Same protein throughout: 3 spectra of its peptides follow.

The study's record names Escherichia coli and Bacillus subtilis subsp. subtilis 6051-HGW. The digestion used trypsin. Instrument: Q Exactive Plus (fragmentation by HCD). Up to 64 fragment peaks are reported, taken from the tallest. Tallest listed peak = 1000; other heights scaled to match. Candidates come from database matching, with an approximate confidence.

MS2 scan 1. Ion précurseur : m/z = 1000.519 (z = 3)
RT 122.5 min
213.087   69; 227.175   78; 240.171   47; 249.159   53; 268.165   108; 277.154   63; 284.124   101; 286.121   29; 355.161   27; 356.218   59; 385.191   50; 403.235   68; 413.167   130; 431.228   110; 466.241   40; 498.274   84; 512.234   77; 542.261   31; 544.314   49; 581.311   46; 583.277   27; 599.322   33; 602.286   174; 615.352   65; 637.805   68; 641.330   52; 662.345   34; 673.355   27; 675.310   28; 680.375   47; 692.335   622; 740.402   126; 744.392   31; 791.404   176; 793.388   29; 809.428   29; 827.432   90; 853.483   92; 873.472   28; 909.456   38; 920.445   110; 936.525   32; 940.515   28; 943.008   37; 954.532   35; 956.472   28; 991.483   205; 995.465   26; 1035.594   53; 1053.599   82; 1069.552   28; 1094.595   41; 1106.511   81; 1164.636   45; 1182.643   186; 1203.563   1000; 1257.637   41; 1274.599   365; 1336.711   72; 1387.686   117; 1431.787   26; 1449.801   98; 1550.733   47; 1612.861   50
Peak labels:
ion	m/z
y(3)	466.24
y(5)	692.34
y(6)	791.40
y(7)	920.45
y(8)	991.48
y(9)	1106.51
y(10)	1203.56
y(10)^2	602.29
y(11)	1274.60
y(11)^2	637.81
y(12)	1387.69
y(16)^2	909.46
b(2)	227.18
b(3)	356.22
b(6)	641.33
b(7)	740.40
b(8)	853.48
b(9)	954.53
b(10)	1053.60
b(11)	1182.64
b(13)	1336.71
b(14)	1449.80
b(15)	1612.86
y(5)-17	675.31
b(9)-18	936.53
b(10)-18	1035.59
b(11)-18	1164.64
b(14)-18	1431.79
int(PD)	213.09
int(LY-28)	249.16
int(PGL)	268.17
int(LY)	277.15
int(EPG)	284.12
int(PGM)	286.12
int(PEQ)	355.16
int(PGMV)	385.19
int(PDAE)	413.17
int(PGLY)	431.23
int(PGMVL)	498.27
int(PDAEV)	512.23
int(PGLYI)	544.31
int(PGMVLT)	599.32
int(PGLYIA)	615.35
Matches:
1. ILEPGMVLTVEPGLYIAPDAEVPEQYR | near certain

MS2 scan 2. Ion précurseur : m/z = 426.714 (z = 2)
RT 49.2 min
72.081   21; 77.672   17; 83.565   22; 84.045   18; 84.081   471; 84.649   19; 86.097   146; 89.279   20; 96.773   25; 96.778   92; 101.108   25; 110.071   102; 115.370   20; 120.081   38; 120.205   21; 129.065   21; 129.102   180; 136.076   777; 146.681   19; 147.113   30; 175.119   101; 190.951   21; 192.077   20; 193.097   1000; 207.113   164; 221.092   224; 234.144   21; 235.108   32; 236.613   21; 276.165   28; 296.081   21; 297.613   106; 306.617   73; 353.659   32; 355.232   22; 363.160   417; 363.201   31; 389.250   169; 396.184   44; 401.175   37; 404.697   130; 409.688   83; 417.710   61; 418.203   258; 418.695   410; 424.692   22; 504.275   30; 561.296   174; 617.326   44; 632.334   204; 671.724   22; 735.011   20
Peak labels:
ion	m/z
y(1)	175.12
y(2)	276.17
y(3)	389.25
y(4)	504.28
y(5)	561.30
y(6)	632.33
b(2)	221.09
a(2)	193.10
prec-18^2	417.71
prec-17^2	418.20
int(AG)	129.07
int(YA-28)	207.11
int(YA)	235.11
L/I immonium	86.10
Y immonium	136.08
Matches:
1. GYAGDITR | near certain

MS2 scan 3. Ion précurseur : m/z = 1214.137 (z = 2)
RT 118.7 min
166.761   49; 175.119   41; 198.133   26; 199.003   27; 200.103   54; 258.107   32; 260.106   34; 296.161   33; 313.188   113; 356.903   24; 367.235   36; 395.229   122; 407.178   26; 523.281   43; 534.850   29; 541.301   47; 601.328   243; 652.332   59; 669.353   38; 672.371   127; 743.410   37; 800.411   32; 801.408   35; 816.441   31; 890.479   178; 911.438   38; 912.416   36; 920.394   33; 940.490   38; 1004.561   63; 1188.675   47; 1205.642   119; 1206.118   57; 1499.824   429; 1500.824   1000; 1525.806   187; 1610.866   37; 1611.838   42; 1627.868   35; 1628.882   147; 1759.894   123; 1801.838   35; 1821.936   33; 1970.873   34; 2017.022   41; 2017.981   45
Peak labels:
ion	m/z
y(1)	175.12
y(5)	601.33
y(6)	672.37
y(7)	743.41
y(8)	890.48
y(15)	1499.82
y(16)	1627.87
b(2)	200.10
b(3)	313.19
b(5)	541.30
b(6)	669.35
b(7)	800.41
y(16)-17	1610.87
b(3)-17	296.16
b(4)-17	395.23
b(5)-18	523.28
b(6)-17	652.33
b(8)-17	911.44
prec-17^2	1205.64
int(EQ)	258.11
int(QM)	260.11
Matches:
1. QALVEQMQPGSAALIFAAPEVTR | near certain

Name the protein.
Xaa-Pro aminopeptidase (pepP, P15034, Escherichia coli).

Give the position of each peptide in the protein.
QALVEQMQPGSAALIFAAPEVTR (14-36), GYAGDITR (268-275), ILEPGMVLTVEPGLYIAPDAEVPEQYR (374-400).

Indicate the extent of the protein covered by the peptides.
58/441 residues (13%).